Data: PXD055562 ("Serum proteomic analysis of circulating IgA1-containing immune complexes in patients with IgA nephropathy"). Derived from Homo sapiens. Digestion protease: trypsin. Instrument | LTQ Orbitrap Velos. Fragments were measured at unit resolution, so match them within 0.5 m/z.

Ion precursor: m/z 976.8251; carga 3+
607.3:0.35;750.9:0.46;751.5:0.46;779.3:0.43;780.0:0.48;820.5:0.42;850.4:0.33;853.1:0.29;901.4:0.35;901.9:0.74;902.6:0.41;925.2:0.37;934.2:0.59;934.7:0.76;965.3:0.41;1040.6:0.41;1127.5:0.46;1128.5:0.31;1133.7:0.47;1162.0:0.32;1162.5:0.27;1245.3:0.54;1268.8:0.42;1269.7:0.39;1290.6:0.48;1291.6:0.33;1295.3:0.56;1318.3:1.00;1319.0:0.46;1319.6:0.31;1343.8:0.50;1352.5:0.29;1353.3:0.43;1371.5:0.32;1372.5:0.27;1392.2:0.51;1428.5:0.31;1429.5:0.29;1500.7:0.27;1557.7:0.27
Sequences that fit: {"KPDVSHGEMVSGFGPIYNYKDTIVFK": "strong, 90%"}
PTMs: none | Elemental formula: C135H202N32O39S | Mass error: +0.2 ppm | Species: Homo sapiens
Ion assignments:
607.3:0.35 = y5;750.9:0.46 = unknown;751.5:0.46 = unknown;779.3:0.43 = y13++;780.0:0.48 = unknown;820.5:0.42 = unknown;850.4:0.33 = y7 or b8;853.1:0.29 = y14++;901.4:0.35 = b17++;901.9:0.74 = unknown;902.6:0.41 = unknown;925.2:0.37 = y16++;934.2:0.59 = y25+++;934.7:0.76 = unknown;965.3:0.41 = unknown;1040.6:0.41 = unknown;1127.5:0.46 = y9;1128.5:0.31 = y9 isotope;1133.7:0.47 = unknown;1162.0:0.32 = b21++;1162.5:0.27 = unknown;1245.3:0.54 = y22++;1268.8:0.42 = b23++;1269.7:0.39 = unknown;1290.6:0.48 = y10;1291.6:0.33 = y10 isotope;1295.3:0.56 = unknown;1318.3:1.00 = b24++;1319.0:0.46 = unknown;1319.6:0.31 = unknown;1343.8:0.50 = unknown;1352.5:0.29 = y24++;1353.3:0.43 = unknown;1371.5:0.32 = b13;1372.5:0.27 = b13 isotope;1392.2:0.51 = unknown;1428.5:0.31 = b14;1429.5:0.29 = b14 isotope;1500.7:0.27 = y12;1557.7:0.27 = y13